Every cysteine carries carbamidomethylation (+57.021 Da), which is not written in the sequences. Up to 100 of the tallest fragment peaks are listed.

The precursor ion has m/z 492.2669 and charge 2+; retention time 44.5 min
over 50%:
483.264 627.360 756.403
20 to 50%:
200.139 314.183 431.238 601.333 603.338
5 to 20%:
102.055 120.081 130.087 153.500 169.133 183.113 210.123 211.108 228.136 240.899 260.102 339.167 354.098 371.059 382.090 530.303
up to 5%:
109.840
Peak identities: y4 431.24, y5 +V 530.30, y6 +P 627.36, y6++ 314.18, y7 +E 756.40, b2 +QV 228.14, b2-H2O 210.12, b2-NH3 211.11, b3-H2O 339.17, a2 200.14, prec-H2O++ 483.26, imm E 102.06
First choice: QVEPVGQAR (confidence 0.99)
Monoisotopic mass: 982.5196 Da
Precursor mass error: -0.4 ppm
Cleavages seen: 4 of 8
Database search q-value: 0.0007
Source protein: NADH-quinone oxidoreductase (nqo3, A0A0D8FYQ4)
Organism: Ferrimicrobium acidiphilum

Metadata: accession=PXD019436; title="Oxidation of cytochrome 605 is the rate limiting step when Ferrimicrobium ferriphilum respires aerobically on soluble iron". Sample species: Ferrimicrobium acidiphilum DSM 19497. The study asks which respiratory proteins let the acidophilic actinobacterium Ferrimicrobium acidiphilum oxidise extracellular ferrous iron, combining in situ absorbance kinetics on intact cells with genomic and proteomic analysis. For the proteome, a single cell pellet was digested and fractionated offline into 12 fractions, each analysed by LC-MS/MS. Experimental condition: strain: DSM 19497; material: cells. Enzymatic digestion was performed using trypsin. Instrument: Orbitrap Fusion (fragmentation by HCD).